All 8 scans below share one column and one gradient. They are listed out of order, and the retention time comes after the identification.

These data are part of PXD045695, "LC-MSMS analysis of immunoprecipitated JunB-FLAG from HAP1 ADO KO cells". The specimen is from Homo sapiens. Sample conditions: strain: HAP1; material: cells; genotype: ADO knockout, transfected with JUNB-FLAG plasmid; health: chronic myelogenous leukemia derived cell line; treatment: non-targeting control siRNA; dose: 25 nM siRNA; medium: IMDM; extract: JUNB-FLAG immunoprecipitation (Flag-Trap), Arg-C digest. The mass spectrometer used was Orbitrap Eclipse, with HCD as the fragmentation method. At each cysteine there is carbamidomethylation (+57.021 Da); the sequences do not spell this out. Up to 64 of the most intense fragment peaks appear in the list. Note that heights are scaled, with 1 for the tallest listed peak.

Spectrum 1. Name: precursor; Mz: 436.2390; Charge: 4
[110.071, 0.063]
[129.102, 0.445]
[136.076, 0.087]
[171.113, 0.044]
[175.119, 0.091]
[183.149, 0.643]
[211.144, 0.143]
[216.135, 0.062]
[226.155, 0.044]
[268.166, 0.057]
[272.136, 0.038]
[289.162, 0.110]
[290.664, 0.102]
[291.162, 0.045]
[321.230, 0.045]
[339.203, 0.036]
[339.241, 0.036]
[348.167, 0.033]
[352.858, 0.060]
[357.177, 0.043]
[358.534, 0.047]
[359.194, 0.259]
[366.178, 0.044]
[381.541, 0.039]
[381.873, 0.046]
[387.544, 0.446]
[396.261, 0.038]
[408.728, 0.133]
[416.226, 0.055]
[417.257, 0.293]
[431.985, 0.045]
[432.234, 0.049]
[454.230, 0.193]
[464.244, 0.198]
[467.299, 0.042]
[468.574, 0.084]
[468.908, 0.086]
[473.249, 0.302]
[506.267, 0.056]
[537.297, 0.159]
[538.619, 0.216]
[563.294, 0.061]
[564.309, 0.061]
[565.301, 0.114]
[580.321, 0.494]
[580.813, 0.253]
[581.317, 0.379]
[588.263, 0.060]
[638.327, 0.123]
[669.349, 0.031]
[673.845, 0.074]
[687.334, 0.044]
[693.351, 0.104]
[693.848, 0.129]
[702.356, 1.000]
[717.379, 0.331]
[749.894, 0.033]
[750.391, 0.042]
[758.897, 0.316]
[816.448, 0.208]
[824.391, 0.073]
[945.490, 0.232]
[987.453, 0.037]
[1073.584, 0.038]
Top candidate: KPIGADSKEVHYKNR
Certainty: 0.99
Interpreted peaks: imm. H at 110.071 | imm. Y at 136.076 | IG internal at 171.113 | y1 at 175.119 | PI-CO internal at 183.149 | PI internal at 211.144 | SK internal at 216.135 | b2 at 226.155 | PIG internal at 268.166 | y2-NH3 at 272.136 | y2 at 289.162 | y4 2+ at 290.664 | b3-H2O at 321.230 | PIGA internal at 339.203 | b3 at 339.241 | EVH-H2O internal at 348.167 | IGAD internal at 357.177 | y8 3+ at 358.534 | y5 2+ at 359.194 | EVH internal at 366.178 | y9 3+ at 387.544 | b4 at 396.261 | y6 2+ at 408.728 | y3 at 417.257 | precursor-NH3 4+ at 431.985 | precursor-NH3 4+ 13C at 432.234 | PIGAD internal at 454.230 | y7-H2O 2+ at 464.244 | b5 at 467.299 | y12 3+ at 468.574 | y12 3+ 13C at 468.908 | y7 2+ at 473.249 | y13 3+ at 506.267 | y8 2+ at 537.297 | y14 3+ at 538.619 | y4-NH3 at 563.294 | b6-H2O at 564.309 | b6-NH3 at 565.301 | y4 at 580.321 | y9 2+ at 580.813 | precursor 3+ at 581.317 | y10 2+ at 638.327 | y11 2+ at 673.845 | y12-H2O 2+ at 693.351 | y12-NH3 2+ at 693.848 | y12 2+ at 702.356 | y5 at 717.379 | y13-H2O 2+ at 749.894 | y13-NH3 2+ at 750.391 | y13 2+ at 758.897 | y6 at 816.448 | y7 at 945.490 | y8 at 1073.584
Eluted at 16.7 min

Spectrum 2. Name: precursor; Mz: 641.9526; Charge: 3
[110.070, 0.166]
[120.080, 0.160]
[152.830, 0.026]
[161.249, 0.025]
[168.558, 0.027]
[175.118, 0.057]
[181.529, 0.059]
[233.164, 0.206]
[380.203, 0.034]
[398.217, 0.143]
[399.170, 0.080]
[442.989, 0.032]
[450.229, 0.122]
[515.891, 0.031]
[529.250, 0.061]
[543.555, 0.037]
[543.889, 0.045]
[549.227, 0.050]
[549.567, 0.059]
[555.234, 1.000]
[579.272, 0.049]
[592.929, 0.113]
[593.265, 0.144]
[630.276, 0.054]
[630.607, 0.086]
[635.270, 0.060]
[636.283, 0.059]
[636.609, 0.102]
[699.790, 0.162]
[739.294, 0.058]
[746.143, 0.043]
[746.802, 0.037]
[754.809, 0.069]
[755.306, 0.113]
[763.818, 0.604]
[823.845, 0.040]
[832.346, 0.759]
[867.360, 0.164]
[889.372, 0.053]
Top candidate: FLHQERMDQCESSTR
Certainty: 0.99
Interpreted peaks: imm. H at 110.070 | imm. F at 120.080 | y1 at 175.118 | a2 at 233.164 | b3-H2O at 380.203 | b3 at 398.217 | y4 at 450.229 | b8 2+ at 529.250 | y13 3+ at 555.234 | y5 at 579.272 | y14 3+ at 592.929 | y14 3+ 13C at 593.265 | y10 2+ at 635.270 | y11 2+ at 699.790 | y12-H2O 2+ at 754.809 | y12-NH3 2+ at 755.306 | y12 2+ at 763.818 | y13 2+ at 832.346 | y7 at 867.360
Eluted at 20.2 min

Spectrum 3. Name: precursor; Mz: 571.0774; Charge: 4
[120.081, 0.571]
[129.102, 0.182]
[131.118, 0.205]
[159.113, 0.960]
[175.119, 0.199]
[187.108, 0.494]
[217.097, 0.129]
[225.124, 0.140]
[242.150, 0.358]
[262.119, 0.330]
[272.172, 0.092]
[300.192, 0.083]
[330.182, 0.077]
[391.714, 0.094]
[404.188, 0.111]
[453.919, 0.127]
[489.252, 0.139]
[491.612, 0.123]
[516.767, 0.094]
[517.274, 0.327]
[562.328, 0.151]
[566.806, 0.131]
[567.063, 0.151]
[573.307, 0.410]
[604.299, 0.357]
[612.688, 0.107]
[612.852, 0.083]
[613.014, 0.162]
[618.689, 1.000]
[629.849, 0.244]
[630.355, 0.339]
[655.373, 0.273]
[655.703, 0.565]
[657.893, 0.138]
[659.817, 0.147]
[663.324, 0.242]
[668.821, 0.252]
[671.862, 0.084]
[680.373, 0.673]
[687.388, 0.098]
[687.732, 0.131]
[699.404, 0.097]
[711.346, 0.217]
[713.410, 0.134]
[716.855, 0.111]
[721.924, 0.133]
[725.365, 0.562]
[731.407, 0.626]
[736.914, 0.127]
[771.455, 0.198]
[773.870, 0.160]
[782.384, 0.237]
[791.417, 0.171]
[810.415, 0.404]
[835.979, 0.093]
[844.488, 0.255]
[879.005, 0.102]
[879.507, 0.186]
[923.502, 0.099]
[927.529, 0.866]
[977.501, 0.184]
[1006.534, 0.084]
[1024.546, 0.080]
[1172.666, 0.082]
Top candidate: SVLQPSQQKLAEKLTILNDR
Certainty: 0.99
Interpreted peaks: a2 at 159.113 | y1 at 175.119 | b2 at 187.108 | b3 at 300.192 | y3 at 404.188 | y4 at 517.274 | y16 3+ at 618.689 | y5 at 630.355 | y6 at 731.407 | y13 2+ at 771.455 | y7 at 844.488 | y15 2+ at 879.005 | y15 2+ 13C at 879.507 | y16 2+ at 927.529 | y10 at 1172.666
Eluted at 47.2 min

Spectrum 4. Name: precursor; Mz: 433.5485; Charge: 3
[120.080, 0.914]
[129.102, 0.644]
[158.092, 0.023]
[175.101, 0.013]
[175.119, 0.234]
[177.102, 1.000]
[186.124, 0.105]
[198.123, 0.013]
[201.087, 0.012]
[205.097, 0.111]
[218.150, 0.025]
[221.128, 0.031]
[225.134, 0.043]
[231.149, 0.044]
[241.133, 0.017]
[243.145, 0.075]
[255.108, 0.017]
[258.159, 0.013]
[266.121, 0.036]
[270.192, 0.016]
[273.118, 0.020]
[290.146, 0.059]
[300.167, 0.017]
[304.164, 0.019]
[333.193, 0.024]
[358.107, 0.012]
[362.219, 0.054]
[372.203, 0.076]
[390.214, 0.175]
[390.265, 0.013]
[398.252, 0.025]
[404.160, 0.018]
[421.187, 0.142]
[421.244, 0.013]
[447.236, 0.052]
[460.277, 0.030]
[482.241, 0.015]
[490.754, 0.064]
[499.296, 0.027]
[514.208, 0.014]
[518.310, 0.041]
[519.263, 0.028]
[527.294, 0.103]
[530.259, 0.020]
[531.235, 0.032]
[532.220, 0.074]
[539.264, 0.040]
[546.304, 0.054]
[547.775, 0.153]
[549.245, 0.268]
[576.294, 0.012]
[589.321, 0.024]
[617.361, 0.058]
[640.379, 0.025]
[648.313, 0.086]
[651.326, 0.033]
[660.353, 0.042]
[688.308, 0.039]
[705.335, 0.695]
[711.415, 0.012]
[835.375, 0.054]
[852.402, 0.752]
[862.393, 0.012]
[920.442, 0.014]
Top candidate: GFGGKFGVQMDR
Certainty: 0.99
Interpreted peaks: imm. F at 120.080 | y1-NH3 at 158.092 | y1 at 175.119 | a2 at 177.102 | GK internal at 186.124 | b2 at 205.097 | GGK internal at 243.145 | y4-H2O 2+ at 266.121 | y2-NH3 at 273.118 | y2 at 290.146 | FGV internal at 304.164 | GKF internal at 333.193 | FGGK internal at 390.214 | y3-NH3 at 404.160 | y3 at 421.187 | b5 at 447.236 | y8-NH3 2+ at 482.241 | y8 2+ at 490.754 | y9 2+ at 519.263 | y4-H2O at 531.235 | y4-NH3 at 532.220 | y10-NH3 2+ at 539.264 | y10 2+ at 547.775 | y4 at 549.245 | b6-H2O at 576.294 | y5 at 648.313 | b7 at 651.326 | y6-NH3 at 688.308 | y6 at 705.335 | y7-NH3 at 835.375 | y7 at 852.402
Eluted at 35.8 min

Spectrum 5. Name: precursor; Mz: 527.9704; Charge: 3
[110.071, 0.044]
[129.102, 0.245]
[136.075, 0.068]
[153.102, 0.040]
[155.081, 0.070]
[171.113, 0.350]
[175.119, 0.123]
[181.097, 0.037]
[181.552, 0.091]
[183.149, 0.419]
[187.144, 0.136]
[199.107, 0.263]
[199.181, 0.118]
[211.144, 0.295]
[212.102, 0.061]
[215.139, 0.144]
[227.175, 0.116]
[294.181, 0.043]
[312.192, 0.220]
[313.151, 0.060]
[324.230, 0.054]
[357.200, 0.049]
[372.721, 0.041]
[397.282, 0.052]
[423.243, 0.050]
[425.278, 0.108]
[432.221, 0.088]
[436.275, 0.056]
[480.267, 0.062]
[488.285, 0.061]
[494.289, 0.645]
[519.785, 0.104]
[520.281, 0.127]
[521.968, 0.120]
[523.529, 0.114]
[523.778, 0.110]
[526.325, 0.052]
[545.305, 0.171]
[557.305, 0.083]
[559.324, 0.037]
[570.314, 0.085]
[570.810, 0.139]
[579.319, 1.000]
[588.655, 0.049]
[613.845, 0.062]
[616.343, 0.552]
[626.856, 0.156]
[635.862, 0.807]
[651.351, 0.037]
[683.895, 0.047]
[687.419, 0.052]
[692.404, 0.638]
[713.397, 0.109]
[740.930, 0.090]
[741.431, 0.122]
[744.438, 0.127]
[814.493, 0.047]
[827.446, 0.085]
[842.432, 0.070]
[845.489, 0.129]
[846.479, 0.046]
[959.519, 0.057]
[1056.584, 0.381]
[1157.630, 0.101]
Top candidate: TPIITPNTKAIQER
Certainty: 0.99
Interpreted peaks: a2 at 171.113 | y1 at 175.119 | b2-H2O at 181.097 | PI-CO internal at 183.149 | IT-CO internal at 187.144 | b2 at 199.107 | II-CO internal at 199.181 | PI internal at 211.144 | PN internal at 212.102 | IT internal at 215.139 | II internal at 227.175 | b3-H2O at 294.181 | b3 at 312.192 | TPN internal at 313.151 | PII internal at 324.230 | y6 2+ at 372.721 | a4 at 397.282 | y7 2+ at 423.243 | b4 at 425.278 | y3 at 432.221 | y8 2+ at 480.267 | y13 3+ at 494.289 | y9-H2O 2+ at 519.785 | y9-NH3 2+ at 520.281 | precursor-H2O 3+ at 521.968 | b5 at 526.325 | y4 at 545.305 | y10-H2O 2+ at 570.314 | y10-NH3 2+ at 570.810 | y10 2+ at 579.319 | y5 at 616.343 | y11-H2O 2+ at 626.856 | y11 2+ at 635.862 | y12-NH3 2+ at 683.895 | y12 2+ at 692.404 | y13 2+ at 740.930 | y13 2+ 13C at 741.431 | y6 at 744.438 | y7 at 845.489 | y9 at 1056.584 | y10 at 1157.630
Eluted at 31.8 min

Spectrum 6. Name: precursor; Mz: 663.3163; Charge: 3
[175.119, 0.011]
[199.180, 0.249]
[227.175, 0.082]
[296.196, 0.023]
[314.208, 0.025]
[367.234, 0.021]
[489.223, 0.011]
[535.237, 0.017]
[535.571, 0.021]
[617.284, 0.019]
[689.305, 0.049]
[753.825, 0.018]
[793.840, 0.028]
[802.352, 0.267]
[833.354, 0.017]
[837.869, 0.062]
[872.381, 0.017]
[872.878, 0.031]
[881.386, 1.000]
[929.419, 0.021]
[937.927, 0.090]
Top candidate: IISAPEMRQESEQGPCR
Certainty: 0.99
Interpreted peaks: y1 at 175.119 | a2 at 199.180 | b2 at 227.175 | b3-H2O at 296.196 | b3 at 314.208 | b4-H2O at 367.234 | y4 at 489.223 | y5 at 617.284 | y11 2+ at 689.305 | y12 2+ at 753.825 | y13-NH3 2+ at 793.840 | y13 2+ at 802.352 | y7 at 833.354 | y14 2+ at 837.869 | y15-H2O 2+ at 872.381 | y15-NH3 2+ at 872.878 | y15 2+ at 881.386 | y16-NH3 2+ at 929.419 | y16 2+ at 937.927
Eluted at 29.7 min

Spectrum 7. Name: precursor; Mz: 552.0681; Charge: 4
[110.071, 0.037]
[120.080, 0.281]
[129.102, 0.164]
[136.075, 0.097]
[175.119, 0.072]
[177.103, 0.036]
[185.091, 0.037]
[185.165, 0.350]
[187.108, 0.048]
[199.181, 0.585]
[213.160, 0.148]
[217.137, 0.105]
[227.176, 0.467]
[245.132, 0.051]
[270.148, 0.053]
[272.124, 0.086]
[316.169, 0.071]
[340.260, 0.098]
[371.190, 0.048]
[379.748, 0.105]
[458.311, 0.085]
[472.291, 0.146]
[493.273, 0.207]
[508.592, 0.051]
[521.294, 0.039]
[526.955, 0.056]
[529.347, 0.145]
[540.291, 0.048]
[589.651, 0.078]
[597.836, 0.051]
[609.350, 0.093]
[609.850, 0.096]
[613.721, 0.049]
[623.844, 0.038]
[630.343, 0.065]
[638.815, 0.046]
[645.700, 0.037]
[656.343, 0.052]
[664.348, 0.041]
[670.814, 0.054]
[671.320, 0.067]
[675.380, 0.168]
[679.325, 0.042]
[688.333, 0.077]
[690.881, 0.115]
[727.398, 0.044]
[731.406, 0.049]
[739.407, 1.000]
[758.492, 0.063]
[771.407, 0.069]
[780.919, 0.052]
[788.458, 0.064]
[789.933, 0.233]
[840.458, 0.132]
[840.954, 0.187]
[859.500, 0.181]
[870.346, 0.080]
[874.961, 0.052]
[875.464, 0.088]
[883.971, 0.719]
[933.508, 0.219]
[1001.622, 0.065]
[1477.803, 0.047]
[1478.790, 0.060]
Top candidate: LLIVSTTPYSEKDTKQILR
Certainty: 0.99
Interpreted peaks: imm. Y at 136.075 | y1 at 175.119 | IV-CO internal at 185.165 | VS internal at 187.108 | a2 at 199.181 | IV internal at 213.160 | b2 at 227.176 | b3 at 340.260 | y6 2+ at 379.748 | y12 3+ at 493.273 | y13 3+ at 526.955 | y4 at 529.347 | y15 3+ at 589.651 | y10 2+ at 609.350 | y10 2+ 13C at 609.850 | y11 2+ at 690.881 | y12 2+ at 739.407 | y6 at 758.492 | y13-H2O 2+ at 780.919 | y13 2+ at 789.933 | y14 2+ at 840.458 | y14 2+ 13C at 840.954 | y15-H2O 2+ at 874.961 | y15-NH3 2+ at 875.464 | y15 2+ at 883.971 | y16 2+ at 933.508 | y8 at 1001.622 | y12 at 1477.803
Eluted at 44.3 min

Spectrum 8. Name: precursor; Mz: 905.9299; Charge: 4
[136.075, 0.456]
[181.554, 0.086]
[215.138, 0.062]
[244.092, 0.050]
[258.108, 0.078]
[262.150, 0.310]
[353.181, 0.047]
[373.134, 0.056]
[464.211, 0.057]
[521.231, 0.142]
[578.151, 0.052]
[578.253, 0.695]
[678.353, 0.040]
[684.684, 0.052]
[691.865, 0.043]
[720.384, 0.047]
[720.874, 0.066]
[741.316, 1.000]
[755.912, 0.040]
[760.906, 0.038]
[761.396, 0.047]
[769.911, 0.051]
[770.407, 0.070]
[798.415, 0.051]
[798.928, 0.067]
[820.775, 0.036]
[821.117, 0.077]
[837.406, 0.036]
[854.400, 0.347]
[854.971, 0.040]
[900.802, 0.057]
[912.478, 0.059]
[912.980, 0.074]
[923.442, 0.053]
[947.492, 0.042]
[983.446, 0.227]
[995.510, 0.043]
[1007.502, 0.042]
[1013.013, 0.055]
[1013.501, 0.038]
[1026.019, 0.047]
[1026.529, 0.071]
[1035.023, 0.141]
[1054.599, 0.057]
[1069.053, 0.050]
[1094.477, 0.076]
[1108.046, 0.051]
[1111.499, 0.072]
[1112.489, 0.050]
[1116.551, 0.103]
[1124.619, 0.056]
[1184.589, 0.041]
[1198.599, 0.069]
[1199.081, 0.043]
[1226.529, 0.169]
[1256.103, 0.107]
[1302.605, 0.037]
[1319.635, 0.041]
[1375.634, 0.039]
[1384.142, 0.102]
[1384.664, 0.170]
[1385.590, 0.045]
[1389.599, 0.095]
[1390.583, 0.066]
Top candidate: EIQGKKAALDEAQGVGLDSTGYYDQEIYGGSDSR
Certainty: 0.99
Interpreted peaks: imm. Y at 136.075 | a2 at 215.138 | DQ internal at 244.092 | QE internal at 258.108 | y2 at 262.150 | b3-H2O at 353.181 | DQE internal at 373.134 | y4 at 464.211 | y5 at 521.231 | y6 at 578.253 | b13 2+ at 691.865 | b14 2+ at 720.384 | y7 at 741.316 | b15-H2O 2+ at 760.906 | b15-NH3 2+ at 761.396 | b15 2+ at 769.911 | b15 2+ 13C at 770.407 | b16 2+ at 798.415 | b24 3+ at 837.406 | y8 at 854.400 | b17 2+ at 854.971 | b18 2+ at 912.478 | b18 2+ 13C at 912.980 | y9 at 983.446 | b21-H2O 2+ at 1026.019 | b21-H2O 2+ 13C at 1026.529 | b21 2+ at 1035.023 | b10 at 1054.599 | y10-NH3 at 1094.477 | b22-NH3 2+ at 1108.046 | y10 at 1111.499 | b22 2+ at 1116.551 | y11 at 1226.529 | b25 2+ at 1319.635 | b26-NH3 2+ at 1375.634 | b26 2+ at 1384.142 | y12 at 1389.599
Eluted at 48.7 min